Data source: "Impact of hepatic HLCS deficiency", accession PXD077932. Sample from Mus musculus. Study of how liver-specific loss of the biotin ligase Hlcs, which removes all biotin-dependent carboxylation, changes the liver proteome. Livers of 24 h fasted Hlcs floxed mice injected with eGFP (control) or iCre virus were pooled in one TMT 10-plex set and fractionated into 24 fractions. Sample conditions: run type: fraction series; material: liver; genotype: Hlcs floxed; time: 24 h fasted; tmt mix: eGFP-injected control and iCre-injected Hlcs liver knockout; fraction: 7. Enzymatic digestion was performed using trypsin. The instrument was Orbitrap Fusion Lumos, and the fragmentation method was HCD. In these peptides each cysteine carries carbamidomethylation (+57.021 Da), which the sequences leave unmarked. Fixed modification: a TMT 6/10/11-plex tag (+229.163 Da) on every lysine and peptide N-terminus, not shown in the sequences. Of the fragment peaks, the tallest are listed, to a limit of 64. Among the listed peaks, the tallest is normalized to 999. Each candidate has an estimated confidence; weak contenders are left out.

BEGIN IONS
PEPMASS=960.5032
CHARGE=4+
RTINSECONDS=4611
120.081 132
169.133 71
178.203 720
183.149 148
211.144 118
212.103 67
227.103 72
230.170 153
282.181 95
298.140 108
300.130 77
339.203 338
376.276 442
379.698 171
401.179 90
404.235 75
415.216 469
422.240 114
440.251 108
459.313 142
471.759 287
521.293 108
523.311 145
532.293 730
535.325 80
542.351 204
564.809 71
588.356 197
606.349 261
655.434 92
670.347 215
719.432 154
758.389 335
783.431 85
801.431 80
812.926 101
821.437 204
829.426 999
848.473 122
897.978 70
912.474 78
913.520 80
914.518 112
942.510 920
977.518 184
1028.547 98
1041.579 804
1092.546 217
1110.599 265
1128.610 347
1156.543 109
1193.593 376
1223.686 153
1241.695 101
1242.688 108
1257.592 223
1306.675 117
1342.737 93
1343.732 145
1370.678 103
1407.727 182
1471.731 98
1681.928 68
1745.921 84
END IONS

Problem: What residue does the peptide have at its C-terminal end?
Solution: Lysine (K)

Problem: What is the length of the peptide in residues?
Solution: Length: 31 residues.

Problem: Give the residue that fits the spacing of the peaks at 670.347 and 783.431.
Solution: Peak-to-peak difference 113.084; matches leucine or isoleucine (L/I), residue mass 113.084.

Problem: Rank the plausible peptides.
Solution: SSQPEALVSLTNNAVAFAPLQTLTDEEIM(+15.99)M(+15.99)K
ID confidence: almost certain, 99%

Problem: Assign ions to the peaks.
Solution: 829.426 b6+, 942.510 b7+, 1041.579 b8+, 532.293 b3+, 376.276 y1+, 1193.593 y8-CH4SO+, 1128.610 b9+, 339.203 internal-PLQ, 758.389 b5+, 1110.599 b9-H2O+, 606.349 y3-CH4SO+, 1257.592 y8+, 1092.546 y7-CH4SO+, 670.347 y3+, 977.518 y6-CH4SO+, 1407.727 y10-CH4SO+, 719.432 y4-CH4SO+, 1223.686 b10-H2O+, 230.170 whole tag, 183.149 internal-PL-CO, 523.311 y2+, 1343.732 b11+ iso1, 459.313 y2-CH4SO+, 120.081 Imm-F, 848.473 y5-CH4SO+, 211.144 internal-PL, 1306.675 y9-CH4SO+, 914.518 a7+, 1156.543 y7+, 1242.688 b10+ iso1, 298.140 internal-PEA, 440.251 internal-PLQT, 1370.678 y9+, 1241.695 b10+, 1471.731 y10+, 282.181 internal-APL, 1342.737 b11+, 401.179 internal-TNNA, 783.431 y4+, 1745.921 y13-CH4SO+, 801.431 a6+, 912.474 y5+, 300.130 internal-NNA, 404.235 b2+, 227.103 internal-PE